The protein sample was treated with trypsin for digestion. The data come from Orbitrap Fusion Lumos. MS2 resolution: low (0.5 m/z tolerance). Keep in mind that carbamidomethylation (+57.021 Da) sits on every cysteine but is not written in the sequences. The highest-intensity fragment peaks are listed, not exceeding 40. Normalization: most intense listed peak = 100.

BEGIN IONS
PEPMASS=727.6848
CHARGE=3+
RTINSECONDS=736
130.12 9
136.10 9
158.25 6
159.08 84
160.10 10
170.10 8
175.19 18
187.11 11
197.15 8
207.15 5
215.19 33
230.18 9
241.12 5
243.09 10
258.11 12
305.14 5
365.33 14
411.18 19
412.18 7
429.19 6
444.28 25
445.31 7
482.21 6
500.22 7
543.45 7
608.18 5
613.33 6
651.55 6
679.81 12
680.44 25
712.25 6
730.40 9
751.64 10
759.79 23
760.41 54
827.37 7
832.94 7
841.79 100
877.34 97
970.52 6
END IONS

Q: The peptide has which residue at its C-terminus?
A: R, that is, arginine.

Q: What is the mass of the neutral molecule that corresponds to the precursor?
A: 2180.033 Da. Working: subtract the proton mass 1.00728 from the m/z, then multiply by 3.

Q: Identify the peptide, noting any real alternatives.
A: ELWAYCGSEQLDVADLRR 99%

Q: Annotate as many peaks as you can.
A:
* 136.10 = imm Y
* 159.08 = imm W
* 175.19 = y1
* 215.19 = a2
* 243.09 = b2
* 365.33 = y6++
* 411.18 = b3-H2O
* 429.19 = b3
* 444.28 = y3
* 445.31 = y3 isotope
* 482.21 = b4-H2O
* 500.22 = b4
* 543.45 = y9++
* 608.18 = y10++
* 651.55 = y11++
* 679.81 = y12++
* 759.79 = y13++
* 827.37 = y7-NH3
* 841.79 = y14++
* 877.34 = y15++

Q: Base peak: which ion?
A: The ion y14++ accounts for m/z 841.79: the last 14 residues (YCGSEQLDVADLRR), charge 2+.

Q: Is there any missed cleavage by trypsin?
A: Yes: after R17 (1 in all).

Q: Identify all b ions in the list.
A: b2, b3 and b4.

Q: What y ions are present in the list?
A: y1, y3, y6, y9, y10, y11, y12, y13, y14 and y15.